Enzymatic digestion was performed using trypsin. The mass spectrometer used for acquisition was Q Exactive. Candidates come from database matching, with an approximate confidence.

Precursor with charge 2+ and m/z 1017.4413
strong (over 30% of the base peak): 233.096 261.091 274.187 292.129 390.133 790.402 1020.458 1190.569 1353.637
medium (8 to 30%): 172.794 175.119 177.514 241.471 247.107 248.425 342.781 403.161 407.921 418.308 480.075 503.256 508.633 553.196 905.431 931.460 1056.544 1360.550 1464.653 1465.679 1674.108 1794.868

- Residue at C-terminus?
  Arginine, R.

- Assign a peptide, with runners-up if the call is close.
  MEEYQYGLDDSSLNDVR 99%

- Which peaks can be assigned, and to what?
  - y12, 1353.64
- y11, 1190.57
- y2, 274.19
- b3, 390.13
- y9, 1020.46
- b2, 261.09
- int(YQ), 292.13
- y7, 790.40
- a2, 233.10
- y13-NH3, 1464.65
- y8, 905.43
- b4, 553.20
- y4, 503.26
- y1, 175.12

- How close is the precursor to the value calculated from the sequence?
  The calculated m/z is 1017.4415, so the error is -0.2 ppm.